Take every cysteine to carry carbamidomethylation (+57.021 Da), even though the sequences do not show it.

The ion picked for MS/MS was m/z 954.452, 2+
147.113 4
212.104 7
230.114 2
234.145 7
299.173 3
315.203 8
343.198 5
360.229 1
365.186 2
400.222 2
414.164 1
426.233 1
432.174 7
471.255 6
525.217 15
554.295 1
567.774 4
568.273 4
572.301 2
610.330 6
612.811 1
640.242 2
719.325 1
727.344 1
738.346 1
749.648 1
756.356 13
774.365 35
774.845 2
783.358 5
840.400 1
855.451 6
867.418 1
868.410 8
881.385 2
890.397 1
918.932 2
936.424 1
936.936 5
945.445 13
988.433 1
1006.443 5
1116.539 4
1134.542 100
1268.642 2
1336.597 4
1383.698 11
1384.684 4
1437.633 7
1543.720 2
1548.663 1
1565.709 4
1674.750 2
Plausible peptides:
#1 ATGLQTSDPRLQDCMSK: 0.99
Calculated monoisotopic mass: 1906.8877 Da
Share of listed intensity explained: 89%
Source protein: Glutaminase liver isoform, mitochondrial (Gls2, Q571F8)
Order not shown by the fragments: S7-D8, P9-R10, L11-Q12
Labelled peaks: y1 147.113; b3-18 212.104; b3 230.114; y2 234.145; internal GLQ 299.173; a4 315.203; b4 343.198; y3 365.186; internal TGLQ 400.222; internal QTSD 432.174; b5 471.255; y4 525.217; b6-18 554.295; y9(2+) 567.774; y9(2+) iso1 568.273; b6 572.301; internal PRLQD 610.330; y5 640.242; y12(2+) 719.325; b8-18 756.356; b8 774.365; y13-17(2+) 774.845; y13(2+) 783.358; y15(2+) 868.410; y7 881.385; y16(2+) 918.932; parent-18(2+) 945.445; y9-18 1116.539; y9 1134.542; y11 1336.597; b13 1383.698; y12 1437.633; b14 1543.720; y13-17 1548.663; y13 1565.709; b15 1674.750

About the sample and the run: The sample under study is from Mus musculus. The sample: material: primary hepatocytes; genotype: liver-specific Cluh knockout. Digestion protease: trypsin. Acquisition: HCD on Q Exactive.